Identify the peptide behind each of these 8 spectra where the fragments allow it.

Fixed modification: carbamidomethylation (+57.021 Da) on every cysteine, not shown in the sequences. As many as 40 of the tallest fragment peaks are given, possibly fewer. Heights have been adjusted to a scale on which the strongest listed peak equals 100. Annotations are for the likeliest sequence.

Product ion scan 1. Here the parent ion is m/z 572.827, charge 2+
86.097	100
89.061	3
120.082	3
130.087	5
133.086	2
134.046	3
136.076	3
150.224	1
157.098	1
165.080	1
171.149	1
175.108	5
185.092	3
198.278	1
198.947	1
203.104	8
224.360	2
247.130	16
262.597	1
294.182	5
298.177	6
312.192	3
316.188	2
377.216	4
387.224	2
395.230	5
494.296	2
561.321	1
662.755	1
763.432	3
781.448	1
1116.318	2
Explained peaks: 86.097 immonium L/I | 134.046 y(1) | 175.108 a(2) | 185.092 b(2)-H2O | 203.104 b(2) | 247.130 y(2) | 294.182 int PLT-H2O | 298.177 b(3)-H2O | 312.192 int PLT | 316.188 b(3) | 387.224 b(4) | 781.448 b(8)-H2O
Potential peptides:
1. TTLAPLTTVID, probability 0.99
Elemental formula: C51H89N11O18; Theoretical neutral mass: 1143.6387 Da

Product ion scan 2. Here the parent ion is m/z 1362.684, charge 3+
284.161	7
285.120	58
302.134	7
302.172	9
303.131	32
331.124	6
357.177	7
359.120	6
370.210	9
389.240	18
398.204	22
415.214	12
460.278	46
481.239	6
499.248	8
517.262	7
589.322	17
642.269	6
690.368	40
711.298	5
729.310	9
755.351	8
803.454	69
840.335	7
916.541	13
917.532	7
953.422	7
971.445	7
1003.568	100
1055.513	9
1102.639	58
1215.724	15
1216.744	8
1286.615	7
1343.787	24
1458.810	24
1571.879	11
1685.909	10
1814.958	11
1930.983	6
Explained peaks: 284.161 int SLT-H2O | 285.120 b(3)-H2O | 302.134 int TEA | 302.172 int SLT | 303.131 b(3) | 331.124 int TND | 357.177 int ENI | 359.120 int NDE | 370.210 int LNAA | 389.240 y(3) | 398.204 b(4)-H2O | 460.278 y(4) | 499.248 b(5)-H2O | 517.262 b(5) | 589.322 y(5) | 690.368 y(6) | 729.310 b(7)-NH3 | 803.454 y(7) | 916.541 y(8) | 1003.568 y(9) | 1102.639 y(10) | 1215.724 y(11) | 1286.615 b(12) | 1343.787 y(12) | 1458.810 y(13) | 1571.879 y(14)
Potential peptides:
1. SQSLTNDELLNAAGEELKNQDENIDQLVSILTEALEK as its M+1 isotope, probability 0.50
2. SQSLTNDELLNAAGEELKNQDEN(deam)IDQLVSILTEALEK, probability 0.15
3. SQSLTNDELLNAAGEELKN(deam)QDENIDQLVSILTEALEK, probability 0.10
4. SQSLTN(deam)DELLNAAGEELKNQDENIDQLVSILTEALEK, probability 0.05
Either deamidation, or the instrument picked a heavier isotope.

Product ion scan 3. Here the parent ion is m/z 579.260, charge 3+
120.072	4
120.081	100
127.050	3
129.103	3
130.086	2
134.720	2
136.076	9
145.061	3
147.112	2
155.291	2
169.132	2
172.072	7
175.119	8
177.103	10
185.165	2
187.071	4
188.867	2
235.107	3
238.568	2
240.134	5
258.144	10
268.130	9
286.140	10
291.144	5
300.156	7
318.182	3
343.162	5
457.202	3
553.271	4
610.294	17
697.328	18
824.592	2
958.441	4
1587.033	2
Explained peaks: nothing assigned
Potential peptides: no reliable match

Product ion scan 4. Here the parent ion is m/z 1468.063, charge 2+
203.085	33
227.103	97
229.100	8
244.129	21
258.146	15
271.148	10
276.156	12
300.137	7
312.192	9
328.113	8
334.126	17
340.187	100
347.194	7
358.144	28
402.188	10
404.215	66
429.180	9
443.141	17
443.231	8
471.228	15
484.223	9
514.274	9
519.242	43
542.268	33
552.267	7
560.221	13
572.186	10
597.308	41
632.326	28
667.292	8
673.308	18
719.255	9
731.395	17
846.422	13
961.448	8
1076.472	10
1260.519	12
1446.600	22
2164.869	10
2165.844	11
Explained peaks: 203.085 b(2) | 227.103 int PE | 229.100 int MP | 258.146 y(2)-H2O | 276.156 y(2) | 300.137 int AMP | 328.113 int PDD | 334.126 b(3) | 340.187 int PEL | 347.194 y(3) | 358.144 int MPE | 404.215 y(4) | 429.180 int AMPE | 443.141 int PDDD | 471.228 int MPEL | 519.242 y(5) | 552.267 int PELPD | 560.221 b(5) | 572.186 int PDDDE | 632.326 y(6) | 667.292 int PELPDD | 673.308 b(6) | 719.255 int PDDDEF | 731.395 y(7) | 846.422 y(8) | 961.448 y(9) | 1076.472 y(10) | 1260.519 y(12)-H3PO4 | 1446.600 y(13)-H3PO4 | 2164.869 y(19)-H3PO4
Potential peptides:
1. MAMPELPDDDEFWS(ph)DDDDVIDGAEK, probability 0.98
Elemental formula: C121H176N27O52PS2; Theoretical neutral mass: 2934.1137 Da

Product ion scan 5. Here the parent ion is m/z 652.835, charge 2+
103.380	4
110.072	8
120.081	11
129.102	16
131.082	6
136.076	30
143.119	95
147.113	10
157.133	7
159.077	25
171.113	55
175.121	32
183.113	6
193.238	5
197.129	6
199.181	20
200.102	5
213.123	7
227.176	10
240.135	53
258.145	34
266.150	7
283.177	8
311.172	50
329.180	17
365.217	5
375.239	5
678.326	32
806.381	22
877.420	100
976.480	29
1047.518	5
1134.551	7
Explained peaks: 131.082 int SA-CO | 143.119 a(2) | 159.077 int SA | 171.113 b(2) | 175.121 y(1) | 200.102 int AQ | 240.135 b(3)-H2O | 258.145 b(3) | 311.172 b(4)-H2O | 329.180 b(4) | 375.239 y(3) | 678.326 y(5) | 806.381 y(6) | 877.420 y(7) | 976.480 y(8) | 1047.518 y(9) | 1134.551 y(10)
Potential peptides:
1. GLSAVAQCE(me)SLR, probability 0.90
Elemental formula: C53H93N17O19S; Theoretical neutral mass: 1303.6554 Da

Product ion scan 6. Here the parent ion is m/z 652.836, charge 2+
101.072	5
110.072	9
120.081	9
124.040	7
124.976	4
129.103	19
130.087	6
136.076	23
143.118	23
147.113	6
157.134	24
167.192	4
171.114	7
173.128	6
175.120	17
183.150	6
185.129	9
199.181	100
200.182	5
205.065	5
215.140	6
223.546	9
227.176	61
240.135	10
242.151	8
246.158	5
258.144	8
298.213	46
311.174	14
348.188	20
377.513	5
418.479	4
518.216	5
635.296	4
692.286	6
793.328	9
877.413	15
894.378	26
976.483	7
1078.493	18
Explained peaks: 129.103 y(1)-H2O | 130.087 y(1)-NH3 | 147.113 y(1) | 157.134 int IA-CO | 185.129 int IA | 199.181 a(2) | 215.140 int LT | 227.176 b(2) | 298.213 b(3) | 348.188 y(4) | 692.286 y(7) | 793.328 y(8) | 894.378 y(9) | 1078.493 y(11)
Potential peptides:
1. LIALTTDNN(deam)GGSK, probability 0.90
2. LIALTTDN(deam)NGGSK, probability 0.05
The fragments leave the site open.
Elemental formula: C54H93N15O22; Theoretical neutral mass: 1303.6620 Da

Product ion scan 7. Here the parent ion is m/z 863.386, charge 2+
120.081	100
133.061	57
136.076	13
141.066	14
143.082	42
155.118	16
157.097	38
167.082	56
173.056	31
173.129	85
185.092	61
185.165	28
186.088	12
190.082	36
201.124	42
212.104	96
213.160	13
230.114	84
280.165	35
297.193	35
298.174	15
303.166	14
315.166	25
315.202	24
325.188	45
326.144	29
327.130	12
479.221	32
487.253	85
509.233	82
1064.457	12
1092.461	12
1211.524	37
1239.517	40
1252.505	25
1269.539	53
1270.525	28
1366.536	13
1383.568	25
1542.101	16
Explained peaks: 120.081 immonium F | 133.061 y(1) | 143.082 b(2) | 157.097 int PS-CO | 167.082 int PS-H2O | 173.056 y(2)-NH3 | 173.129 int SI-CO | 185.092 int PS | 190.082 y(2) | 201.124 int SI | 212.104 b(3)-H2O | 230.114 b(3) | 280.165 int PSL-H2O | 298.174 int PSL | 303.166 y(3) | 315.166 int SIN | 325.188 b(4)-H2O | 326.144 int NPN | 487.253 y(5) | 1064.457 a(11) | 1092.461 b(11) | 1211.524 a(12) | 1239.517 b(12) | 1252.505 y(12)-NH3 | 1269.539 y(12) | 1366.536 y(13)-NH3 | 1383.568 y(13)
Potential peptides:
1. AASINPNDESAFPSLGN + a sodium ion in place of a proton (+21.982 Da) (site open), probability 0.90

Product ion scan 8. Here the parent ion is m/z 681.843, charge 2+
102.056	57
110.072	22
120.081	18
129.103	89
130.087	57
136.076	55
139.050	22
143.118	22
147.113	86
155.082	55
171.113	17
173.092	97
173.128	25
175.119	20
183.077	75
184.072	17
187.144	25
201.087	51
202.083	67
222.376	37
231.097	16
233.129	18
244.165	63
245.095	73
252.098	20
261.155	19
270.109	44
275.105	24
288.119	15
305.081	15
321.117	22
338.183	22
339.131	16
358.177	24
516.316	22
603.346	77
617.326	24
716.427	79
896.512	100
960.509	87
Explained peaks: 102.056 a(1) | 129.103 y(1)-H2O | 130.087 y(1)-NH3 | 147.113 y(1) | 173.092 a(2) | 183.077 b(2)-H2O | 184.072 int SN-H2O | 201.087 b(2) | 202.083 int SN | 245.095 int PM(ox) | 270.109 b(3)-H2O | 288.119 b(3) | 358.177 int PM(ox)L | 516.316 y(5) | 603.346 y(6) | 716.427 y(7) | 960.509 y(9)
Potential peptides:
1. EASNPM(ox)LSAANLK as its M+1 isotope, probability 0.99
Elemental formula: C56H96N16O21S; Theoretical neutral mass: 1360.6657 Da

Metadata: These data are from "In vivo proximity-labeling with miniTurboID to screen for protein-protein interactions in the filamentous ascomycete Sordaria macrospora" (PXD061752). Organism: Sordaria macrospora. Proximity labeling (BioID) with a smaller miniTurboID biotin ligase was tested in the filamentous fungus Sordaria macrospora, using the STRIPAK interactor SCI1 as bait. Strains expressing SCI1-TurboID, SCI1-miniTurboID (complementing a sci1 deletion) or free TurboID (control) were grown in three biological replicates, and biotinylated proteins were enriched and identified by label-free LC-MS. The enzyme used for digestion was trypsin. These spectra were measured on Q Exactive HF. Where isotope peaks gave a fragment's charge, it was converted to its singly charged m/z.